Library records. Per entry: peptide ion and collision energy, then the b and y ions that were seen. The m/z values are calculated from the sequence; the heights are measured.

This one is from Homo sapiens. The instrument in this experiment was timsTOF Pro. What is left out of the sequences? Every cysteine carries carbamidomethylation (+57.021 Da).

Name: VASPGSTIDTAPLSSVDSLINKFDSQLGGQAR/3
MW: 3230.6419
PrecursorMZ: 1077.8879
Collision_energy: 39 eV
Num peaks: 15
499.251 87 b6
600.299 80 b7
660.836 100 y12(2+)
713.383 99 b8
817.436 58 y15(2+)
828.410 71 b9
874.950 89 y16(2+)
931.459 55 y9
1000.495 42 b11
1077.568 29 b22(2+)
1078.528 55 y10
1116.585 86 y21(2+)
1152.103 37 y22(2+)
1316.682 11 y25(2+)
1410.722 65 y27(2+)

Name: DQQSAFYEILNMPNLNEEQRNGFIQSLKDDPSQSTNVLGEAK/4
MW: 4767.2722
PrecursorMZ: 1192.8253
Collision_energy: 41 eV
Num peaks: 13
372.151 59 b3
459.183 37 b4
530.221 100 b5
567.293 65 y11(2+)
615.820 61 y12(2+)
677.289 66 b6
840.352 53 b7
918.489 19 y9
969.395 16 b8
1082.479 21 b9
1195.563 53 b10
1230.632 40 y12
1440.646 42 b12

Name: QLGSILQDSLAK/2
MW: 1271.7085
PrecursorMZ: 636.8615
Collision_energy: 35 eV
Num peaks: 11
299.171 100 b3
418.266 74 y4
499.287 94 b5
533.293 55 y5
612.372 58 b6
661.352 41 y6
774.436 64 y7
887.520 42 y8
974.552 14 y9
1031.573 50 y10
1144.657 59 y11

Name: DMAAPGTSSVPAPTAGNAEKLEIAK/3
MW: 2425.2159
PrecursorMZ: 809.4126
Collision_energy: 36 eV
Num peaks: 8
247.075 62 b2
318.112 100 b3
389.149 42 b4
486.202 41 b5
671.372 92 y13(2+)
755.417 60 y15(2+)
1019.544 59 y21(2+)
1055.063 48 y22(2+)